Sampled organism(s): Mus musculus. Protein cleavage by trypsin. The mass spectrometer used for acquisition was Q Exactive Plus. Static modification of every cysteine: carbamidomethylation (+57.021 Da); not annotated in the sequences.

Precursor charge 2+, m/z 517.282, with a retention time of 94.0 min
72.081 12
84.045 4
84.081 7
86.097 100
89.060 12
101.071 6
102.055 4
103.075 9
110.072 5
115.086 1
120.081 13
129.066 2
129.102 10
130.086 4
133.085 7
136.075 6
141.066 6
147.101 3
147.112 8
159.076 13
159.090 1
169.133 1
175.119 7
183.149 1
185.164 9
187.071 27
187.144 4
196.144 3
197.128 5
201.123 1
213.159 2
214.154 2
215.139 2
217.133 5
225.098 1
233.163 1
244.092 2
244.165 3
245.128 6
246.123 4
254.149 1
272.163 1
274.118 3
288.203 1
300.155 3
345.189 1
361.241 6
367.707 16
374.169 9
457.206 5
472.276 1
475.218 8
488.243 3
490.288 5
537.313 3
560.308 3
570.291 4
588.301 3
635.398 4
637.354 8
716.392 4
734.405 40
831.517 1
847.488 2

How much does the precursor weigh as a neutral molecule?
In daltons, 1032.549, from (m/z − 1.00728) × 2.

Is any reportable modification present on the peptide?
None to report.

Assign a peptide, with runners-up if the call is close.
GEIPFETLK - 0.99

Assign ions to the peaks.
84.045 (immonium E-H2O), 84.081 (immonium K-NH3), 86.097 (immonium L/I), 102.055 (immonium E), 120.081 (immonium F), 129.102 (y1-H2O), 130.086 (y1-NH3), 147.112 (y1), 159.076 (a2), 187.071 (b2), 187.144 (internal TL-CO), 197.128 (internal TL-H2O), 215.139 (internal TL), 217.133 (internal PF-CO), 245.128 (internal PF), 272.163 (a3), 300.155 (b3), 361.241 (y3), 367.707 (y6++), 374.169 (internal PFE), 472.276 (y4-H2O), 475.218 (internal PFET), 490.288 (y4), 588.301 (internal PFETL), 637.354 (y5), 716.392 (y6-H2O), 734.405 (y6), 847.488 (y7)

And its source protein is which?
2-5A-dependent ribonuclease (Rnasel, Q05921), residues 533 to 541.

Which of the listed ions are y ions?
y1, y3, y4, y5, y6 and y7.